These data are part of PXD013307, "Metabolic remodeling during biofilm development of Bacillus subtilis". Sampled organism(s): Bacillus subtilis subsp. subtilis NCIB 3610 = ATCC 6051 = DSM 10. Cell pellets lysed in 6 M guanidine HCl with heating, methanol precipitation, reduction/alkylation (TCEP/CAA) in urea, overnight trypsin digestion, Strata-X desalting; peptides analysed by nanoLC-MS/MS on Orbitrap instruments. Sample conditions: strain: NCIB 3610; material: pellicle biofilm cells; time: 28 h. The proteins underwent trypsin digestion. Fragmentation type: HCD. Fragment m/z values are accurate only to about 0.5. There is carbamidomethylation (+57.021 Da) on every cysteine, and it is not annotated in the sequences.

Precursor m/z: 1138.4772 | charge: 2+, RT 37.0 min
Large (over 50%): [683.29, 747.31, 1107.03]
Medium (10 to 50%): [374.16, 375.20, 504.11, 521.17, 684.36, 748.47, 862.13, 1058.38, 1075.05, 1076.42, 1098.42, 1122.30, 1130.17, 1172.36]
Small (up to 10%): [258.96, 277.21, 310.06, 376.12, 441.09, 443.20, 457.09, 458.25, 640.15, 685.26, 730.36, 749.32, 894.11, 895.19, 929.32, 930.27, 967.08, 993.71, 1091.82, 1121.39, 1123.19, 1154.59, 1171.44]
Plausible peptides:
#1 KMDENM[Oxidation]EFLEMDPEM[Oxidation]AQR (0.80)
#2 KM[Oxidation]DENMEFLEMDPEM[Oxidation]AQR (0.10)
#3 KMDENMEFLEM[Oxidation]DPEM[Oxidation]AQR (0.10)
Positional isomers that this scan does not fully resolve.
Source protein: Vegetative protein 296 (sufC, P80866)
Location: 125-142
Species: Bacillus subtilis
Interpreted peaks under the best match: 374.16 = y(3)+; 375.20 = b(3)+; 376.12 = b(3)+ iso1; 504.11 = b(4)+; 521.17 = y(4)+; 730.36 = y(6)-NH3+; 747.31 = y(6)+; 748.47 = y(6)+ iso1; 862.13 = y(7)+; 894.11 = b(7)+; 1122.30 = y(9)+; 1123.19 = y(9)+ iso1; 1154.59 = b(9)+